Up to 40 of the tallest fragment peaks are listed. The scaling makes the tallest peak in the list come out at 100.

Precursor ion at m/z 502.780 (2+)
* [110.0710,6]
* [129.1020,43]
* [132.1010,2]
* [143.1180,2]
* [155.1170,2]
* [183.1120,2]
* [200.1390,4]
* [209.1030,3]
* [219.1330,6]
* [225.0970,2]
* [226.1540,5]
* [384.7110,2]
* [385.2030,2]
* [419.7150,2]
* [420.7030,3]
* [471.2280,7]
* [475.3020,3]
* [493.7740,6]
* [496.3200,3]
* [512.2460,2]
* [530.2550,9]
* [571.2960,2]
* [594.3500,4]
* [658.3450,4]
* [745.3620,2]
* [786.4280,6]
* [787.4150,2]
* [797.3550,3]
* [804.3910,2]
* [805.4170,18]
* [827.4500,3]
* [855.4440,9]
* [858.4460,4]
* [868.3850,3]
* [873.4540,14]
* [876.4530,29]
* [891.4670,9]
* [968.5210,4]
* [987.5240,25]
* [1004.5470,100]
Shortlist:
1. KAFKHSSSL | 99%
Calculated monoisotopic mass: 1003.5451 Da; Share of listed intensity explained: 65%; Bond coverage: 6 of 8; From protein: Zinc finger protein 675 (ZNF675, Q8TD23); Position in protein: 487-495; Neutral mass: 1003.545 Da; Order not fixed by the main ion series: H5-S7
Peak assignments:
ion	m/z
y1	132.1010
y2	219.1330
y5	530.2550
y6	658.3450
y7	805.4170
y8	876.4530
b2	200.1390
b4	475.3020
b7	786.4280
b8	873.4540
y5-H2O	512.2460
y7-H2O	787.4150
y8-H2O	858.4460
b2-NH3	183.1120
b5-H2O	594.3500
b7-H2O^2+	384.7110
b7-NH3^2+	385.2030
b8-H2O	855.4440
p-H2O^2+	493.7740
p	1004.5470
imm(H)	110.0710

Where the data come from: Conditions of this sample: organism: Homo sapiens infected with Mycobacterium bovis BCG; strain: THP-1; material: macrophage-like cells (PMA-differentiated); treatment: infection with BCG-GFP; extract: HLA class I-bound peptides (W6/32 immunoprecipitation); fraction: pooled odd HPLC fractions. Take into account that no protease digestion was applied to these peptides. Instrument | Orbitrap Fusion Lumos.